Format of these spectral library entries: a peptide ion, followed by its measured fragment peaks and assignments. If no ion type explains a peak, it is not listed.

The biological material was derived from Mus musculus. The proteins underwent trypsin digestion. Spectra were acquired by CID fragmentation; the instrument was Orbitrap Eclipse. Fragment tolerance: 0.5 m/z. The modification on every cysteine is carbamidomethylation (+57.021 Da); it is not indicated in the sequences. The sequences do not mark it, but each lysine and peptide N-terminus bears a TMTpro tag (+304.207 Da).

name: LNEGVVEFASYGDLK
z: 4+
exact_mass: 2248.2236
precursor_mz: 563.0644
mz: [1192.7,1045.6,843.6,818.5,817.5,794.9,748.5,736.5,719.4,718.4,717.1,679.4,675.7,667.4,632.4,602.9,597.0,529.6,523.5,458.9,452.4,451.4,450.2,409.3,359.8]
abundance: [33,42,157,52,294,28,246,44,44,189,381,38,83,313,205,192,158,115,271,267,119,1000,118,290,110]
annotation: ["b8","b7","b13²⁺","b5 isotope","b5","y12²⁺","b11-H2O²⁺","y4","b4 isotope","b4","y10²⁺","y3","b10²⁺","y9²⁺","b9²⁺","y8²⁺","b8²⁺","y7²⁺","b7²⁺","b6²⁺","y1 isotope","y1","y5²⁺","b5²⁺","b4²⁺ or y4-H2O²⁺"]
Conf.: confident, 99%

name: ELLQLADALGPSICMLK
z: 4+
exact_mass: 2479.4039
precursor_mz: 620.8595
mz: [847.0,788.5,755.0,665.3,662.3,636.6,605.6,580.3,564.3,544.3,452.1,451.3]
abundance: [47,195,65,148,115,299,1000,356,50,95,86,326]
annotation: ["y13²⁺","b4","y11²⁺","b10²⁺","y9²⁺","b9²⁺","y8²⁺","b8²⁺","y2","b7²⁺","y1 isotope","y1"]
Conf.: confident, 99%